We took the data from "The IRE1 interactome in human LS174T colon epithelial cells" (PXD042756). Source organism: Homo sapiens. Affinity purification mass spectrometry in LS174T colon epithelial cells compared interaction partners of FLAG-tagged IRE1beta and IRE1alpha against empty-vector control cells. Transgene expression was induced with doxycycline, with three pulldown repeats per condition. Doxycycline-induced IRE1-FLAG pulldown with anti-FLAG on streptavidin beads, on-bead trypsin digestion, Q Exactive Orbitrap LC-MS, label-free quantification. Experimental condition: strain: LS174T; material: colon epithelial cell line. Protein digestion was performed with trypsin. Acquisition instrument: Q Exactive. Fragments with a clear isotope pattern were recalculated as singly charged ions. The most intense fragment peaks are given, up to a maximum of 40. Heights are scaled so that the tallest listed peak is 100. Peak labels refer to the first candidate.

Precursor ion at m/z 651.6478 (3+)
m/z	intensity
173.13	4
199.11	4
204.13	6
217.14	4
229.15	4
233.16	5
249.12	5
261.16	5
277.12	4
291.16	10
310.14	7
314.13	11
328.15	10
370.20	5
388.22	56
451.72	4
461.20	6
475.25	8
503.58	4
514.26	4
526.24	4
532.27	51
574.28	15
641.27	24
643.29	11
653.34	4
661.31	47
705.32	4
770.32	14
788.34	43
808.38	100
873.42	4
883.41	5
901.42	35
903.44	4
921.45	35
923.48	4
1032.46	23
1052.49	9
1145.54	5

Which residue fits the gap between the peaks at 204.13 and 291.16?
They sit 87.03 apart, and that matches serine (S) (residue mass 87.03).

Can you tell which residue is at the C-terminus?
K, that is, lysine.

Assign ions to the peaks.
y2 204.13
y3 291.16
y4 388.22
y5 475.25
y6 532.27
y7 661.31
y8 808.38
y9 921.45
y10 1052.49
b2 199.11
b3 328.15
b6 641.27
b7 788.34
b8 901.42
b9 1032.46
b10 1145.54
y4-H2O 370.20
y6-H2O 514.26
y7-H2O 643.29
b3-H2O 310.14
b7-H2O 770.32
b8-H2O 883.41
int(FL-CO) 233.16
int(FE-CO) 249.12
int(FL) 261.16
int(FE) 277.12
int(PTD) 314.13
int(PTDF) 461.20
int(PTDFL) 574.28
int(PTDFLM) 705.32

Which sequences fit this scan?
1. PTEPTDFLMLFEGSPSGK (high, 99%)

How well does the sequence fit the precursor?
The deviation from the calculated m/z of 651.6485 is -1.1 ppm.